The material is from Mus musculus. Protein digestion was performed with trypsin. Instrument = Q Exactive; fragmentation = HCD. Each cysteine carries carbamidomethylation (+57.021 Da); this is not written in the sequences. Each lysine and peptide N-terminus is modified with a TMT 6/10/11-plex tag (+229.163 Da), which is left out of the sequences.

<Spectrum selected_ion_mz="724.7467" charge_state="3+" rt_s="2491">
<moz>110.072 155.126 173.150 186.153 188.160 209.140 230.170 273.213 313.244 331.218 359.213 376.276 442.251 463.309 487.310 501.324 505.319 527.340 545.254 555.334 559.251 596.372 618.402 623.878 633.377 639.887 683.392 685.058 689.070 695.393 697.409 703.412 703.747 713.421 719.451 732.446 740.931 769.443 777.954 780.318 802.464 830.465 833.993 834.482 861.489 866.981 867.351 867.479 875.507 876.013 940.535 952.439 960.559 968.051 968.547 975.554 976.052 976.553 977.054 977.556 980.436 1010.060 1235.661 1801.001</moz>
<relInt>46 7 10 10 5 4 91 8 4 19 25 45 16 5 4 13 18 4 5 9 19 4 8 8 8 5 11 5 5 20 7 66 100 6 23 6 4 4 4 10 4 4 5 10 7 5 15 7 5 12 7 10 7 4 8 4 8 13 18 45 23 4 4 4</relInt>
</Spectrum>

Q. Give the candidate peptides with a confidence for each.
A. EM[Oxidation]IQFSKDTLEK
Assignment confidence: firm, 99%

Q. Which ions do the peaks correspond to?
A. 230.170 is cleaved tag; 331.218 is a1; 359.213 is b1; 376.276 is y1; 442.251 is b2-CH4SO; 487.310 is y2-H2O; 505.319 is y2; 555.334 is b3-CH4SO; 596.372 is y6^2; 618.402 is y3; 639.887 is y7^2; 683.392 is b4-CH4SO; 703.412 is precursor-CH4SO^3; 703.747 is precursor-CH4SO^3 13C; 713.421 is y8^2; 719.451 is y4; 830.465 is b5-CH4SO; 833.993 is y10^2; 834.482 is y5

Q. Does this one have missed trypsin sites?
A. Total missed: 1 (after K7).